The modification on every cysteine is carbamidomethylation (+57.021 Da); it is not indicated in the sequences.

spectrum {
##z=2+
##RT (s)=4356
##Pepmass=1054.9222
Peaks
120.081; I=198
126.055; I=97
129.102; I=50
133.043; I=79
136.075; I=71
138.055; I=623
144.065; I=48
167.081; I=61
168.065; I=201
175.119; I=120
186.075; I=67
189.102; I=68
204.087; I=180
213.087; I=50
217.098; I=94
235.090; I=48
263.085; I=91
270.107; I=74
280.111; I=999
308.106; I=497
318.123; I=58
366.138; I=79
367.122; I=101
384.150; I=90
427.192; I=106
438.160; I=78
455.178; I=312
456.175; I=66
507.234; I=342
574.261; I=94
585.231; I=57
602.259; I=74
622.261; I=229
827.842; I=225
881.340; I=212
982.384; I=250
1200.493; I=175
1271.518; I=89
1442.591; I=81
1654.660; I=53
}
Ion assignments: {"175.119": "y1 +R", "507.234": "y4 +ATC", "622.261": "y5 +D", "881.340": "y8 +GSD", "982.384": "y9 +T", "1200.493": "y11 +FA", "1271.518": "y12 +A", "1442.591": "y14 +GN", "1654.660": "y16 +PN[Deamidated]", "827.842": "y16^2", "308.106": "b2 +CF", "455.178": "b3 +F", "318.123": "y2-NH3", "133.043": "a1", "280.111": "a2", "213.087": "internal PN[Deamidated]", "270.107": "internal PN[Deamidated]G", "384.150": "internal PN[Deamidated]GN", "602.259": "internal PN[Deamidated]GNAF", "120.081": "F immonium"}
Match: CFFPN[Deamidated]GNAFATGSDDATCR
Conf.: 0.98
PTMs: deamidation on N5
Elemental formula: C88H125N25O32S2
Calculated mass: 2107.8364 Da
Bond coverage: 10 of 18
Protein: Guanine nucleotide-binding protein G(I)/G(S)/G(T) subunit beta-1 (GNB1, P62873)
Organism: Homo sapiens
Order taken from the database: C1-F2, P4-N5, G6-N7, F9-A10, G12-D14, A16-C18

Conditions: Species sampled: Homo sapiens. Recorded for this sample: material: primary macrophages; treatment: uninfected; time: 6 h; extract: phosphopeptide enrichment (iron affinity); method: Q Exactive positive DDA top10 HCD, 110 min gradient. Fragmentation technique: HCD.